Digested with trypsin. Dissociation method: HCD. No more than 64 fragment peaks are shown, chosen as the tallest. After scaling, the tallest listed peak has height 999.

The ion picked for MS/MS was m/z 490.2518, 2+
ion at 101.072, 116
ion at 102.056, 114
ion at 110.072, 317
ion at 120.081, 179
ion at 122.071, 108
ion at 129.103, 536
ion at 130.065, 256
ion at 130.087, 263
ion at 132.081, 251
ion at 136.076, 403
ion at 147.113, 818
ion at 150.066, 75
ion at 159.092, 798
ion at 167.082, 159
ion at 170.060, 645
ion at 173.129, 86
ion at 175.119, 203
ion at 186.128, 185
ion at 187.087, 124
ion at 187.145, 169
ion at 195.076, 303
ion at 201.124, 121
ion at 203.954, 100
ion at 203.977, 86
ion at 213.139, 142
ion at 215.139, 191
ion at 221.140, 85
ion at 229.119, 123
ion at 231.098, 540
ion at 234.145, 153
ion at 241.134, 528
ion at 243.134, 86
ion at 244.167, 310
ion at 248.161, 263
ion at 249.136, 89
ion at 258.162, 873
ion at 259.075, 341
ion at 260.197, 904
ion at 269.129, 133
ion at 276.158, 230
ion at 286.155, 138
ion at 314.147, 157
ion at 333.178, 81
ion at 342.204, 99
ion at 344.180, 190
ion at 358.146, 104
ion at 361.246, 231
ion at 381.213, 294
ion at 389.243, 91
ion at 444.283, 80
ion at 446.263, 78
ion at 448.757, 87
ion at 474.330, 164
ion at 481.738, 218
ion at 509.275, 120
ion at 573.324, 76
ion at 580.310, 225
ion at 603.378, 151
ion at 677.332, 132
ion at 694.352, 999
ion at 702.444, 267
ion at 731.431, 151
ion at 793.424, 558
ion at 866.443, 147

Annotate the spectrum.
y6 at 694.352, a2 at 258.162, y1 at 147.113, imm(W) at 159.092, y7 at 793.424, y1-H2O at 129.103, y3 at 381.213, y1-NH3 at 130.087, y5 at 580.310, precursor-NH3^2 at 481.738, imm(F) at 120.081, internal NAQ at 314.147, y2 at 234.145, b2 at 286.155, y6-NH3 at 677.332, y4 at 509.275, imm(Q) at 101.072

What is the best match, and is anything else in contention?
WVNAQFSK (0.99)

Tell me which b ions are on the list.
b2.